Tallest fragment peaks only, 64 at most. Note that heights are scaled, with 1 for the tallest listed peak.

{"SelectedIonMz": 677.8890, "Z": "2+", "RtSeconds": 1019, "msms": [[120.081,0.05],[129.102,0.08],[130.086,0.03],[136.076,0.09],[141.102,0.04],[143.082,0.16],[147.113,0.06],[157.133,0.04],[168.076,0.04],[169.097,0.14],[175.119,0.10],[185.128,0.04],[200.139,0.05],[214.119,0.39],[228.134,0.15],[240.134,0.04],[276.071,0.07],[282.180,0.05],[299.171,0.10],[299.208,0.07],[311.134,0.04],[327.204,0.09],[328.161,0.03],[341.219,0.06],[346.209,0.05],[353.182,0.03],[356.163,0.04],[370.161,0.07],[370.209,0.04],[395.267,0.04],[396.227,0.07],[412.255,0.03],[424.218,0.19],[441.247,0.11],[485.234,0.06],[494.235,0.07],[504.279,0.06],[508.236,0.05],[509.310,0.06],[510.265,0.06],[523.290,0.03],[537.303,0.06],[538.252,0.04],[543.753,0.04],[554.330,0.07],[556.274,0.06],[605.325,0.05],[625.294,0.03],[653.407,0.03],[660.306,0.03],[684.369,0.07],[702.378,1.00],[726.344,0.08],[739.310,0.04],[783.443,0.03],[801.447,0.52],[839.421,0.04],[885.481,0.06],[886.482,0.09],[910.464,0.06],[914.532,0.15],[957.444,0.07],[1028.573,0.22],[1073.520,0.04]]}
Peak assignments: 147.113 is y1 | 346.209 is y4 | 504.279 is y6 | 605.325 is y7 | 702.378 is y8 | 801.447 is y9 | 914.532 is y10 | 1028.573 is y11 | 143.082 is b2 | 214.119 is b3 | 327.204 is b4 | 441.247 is b5 | 554.330 is b6 | 129.102 is y1-H2O | 130.086 is y1-NH3 | 200.139 is y2-H2O | 684.369 is y8-H2O | 783.443 is y9-H2O | 424.218 is b5-NH3 | 537.303 is b6-NH3 | 299.208 is a4 | 157.133 is AL-CO internal | 185.128 is AL internal | 228.134 is LN internal | 299.171 is ALN internal | 341.219 is LNI internal | 370.209 is AALN internal | 412.255 is ALNI internal | 485.234 is PTGTGA internal
Rank 1: AAALNIVPTGTGAAK (firm)
Calculated monoisotopic mass: 1353.7616 Da
Matched intensity: 68%
Bonds covered: 10 of 14
Order taken from the database: G10-T11, G12-A14

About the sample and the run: Digestion enzyme: trypsin. Which instrument and fragmentation? Q Exactive HF and HCD.